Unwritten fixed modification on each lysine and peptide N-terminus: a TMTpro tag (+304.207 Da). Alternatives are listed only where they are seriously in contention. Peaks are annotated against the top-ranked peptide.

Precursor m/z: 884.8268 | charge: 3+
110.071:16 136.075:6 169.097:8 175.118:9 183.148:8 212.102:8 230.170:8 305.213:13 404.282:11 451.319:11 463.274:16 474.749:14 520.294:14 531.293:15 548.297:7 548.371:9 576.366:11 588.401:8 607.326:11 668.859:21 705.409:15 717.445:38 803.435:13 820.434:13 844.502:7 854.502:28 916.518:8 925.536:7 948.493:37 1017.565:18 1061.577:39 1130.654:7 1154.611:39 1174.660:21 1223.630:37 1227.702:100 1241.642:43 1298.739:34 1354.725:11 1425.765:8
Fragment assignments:
- y1, 175.118
- y8, 803.435
- y9, 916.518
- y10, 1017.565
- y11, 1130.654
- y12, 1227.702
- y13, 1298.739
- b1, 404.282
- b3, 588.401
- b4, 717.445
- b5, 854.502
- b6, 925.536
- b6²⁺, 463.274
- b7²⁺, 520.294
- b8, 1154.611
- b9, 1241.642
- b10, 1354.725
- b11, 1425.765
- b9-H2O, 1223.630
- b10-H2O²⁺, 668.859
- int AP, 169.097
- H immonium, 110.071
- tag ion, 305.213
Likeliest peptide: VIAEHANDSLAPITLNTITAAGR [0.99]
Calculated monoisotopic mass: 2651.4567 Da
Error: +0.7 ppm
Source protein: Electron transfer flavoprotein subunit alpha, mitochondrial (Etfa, Q99LC5)
Precursor neutral mass: 2651.459 Da
Cleavage: one end was not made by the enzyme
Residues whose order the peaks leave open: I2-A3, N16-G22

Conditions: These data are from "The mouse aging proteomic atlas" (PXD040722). Organism(s): Mus musculus. Sample conditions: strain: C57BL/6J; genotype: wild type; mixed in run: ages 6, 15, 24 and 30 months. Protease for the digest: trypsin. Acquired on Orbitrap Fusion Lumos.